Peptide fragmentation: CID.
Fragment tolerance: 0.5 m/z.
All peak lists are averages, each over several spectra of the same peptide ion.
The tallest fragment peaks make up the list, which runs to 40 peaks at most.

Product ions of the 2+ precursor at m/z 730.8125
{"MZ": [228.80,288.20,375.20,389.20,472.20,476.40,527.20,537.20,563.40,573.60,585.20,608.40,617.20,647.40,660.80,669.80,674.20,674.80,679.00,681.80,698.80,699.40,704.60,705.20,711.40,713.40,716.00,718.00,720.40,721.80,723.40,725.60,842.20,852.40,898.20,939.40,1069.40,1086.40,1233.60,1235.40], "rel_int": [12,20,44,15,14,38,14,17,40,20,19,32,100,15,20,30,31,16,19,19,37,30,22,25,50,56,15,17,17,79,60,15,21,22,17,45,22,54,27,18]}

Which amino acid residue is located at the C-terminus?
That is arginine (R).

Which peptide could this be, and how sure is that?
1. NLM[+15.9949]M[+15.9949]SEC[+57.0215]STSLR (very strong)

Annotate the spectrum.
[(288.20, "y2+"), (375.20, "y3+ or b3+"), (476.40, "y4+"), (563.40, "y5+"), (617.20, "y10++"), (674.20, "y11++"), (721.80, "prec-H2O++"), (723.40, "y6+"), (852.40, "y7+"), (898.20, "b7+"), (939.40, "y8+"), (1069.40, "b9-NH3+ or y9-NH3+"), (1086.40, "y9+ or b9+"), (1233.60, "y10+")]

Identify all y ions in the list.
y2, y4, y5, y6, y7, y8, y10 and y11.

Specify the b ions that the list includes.
b7.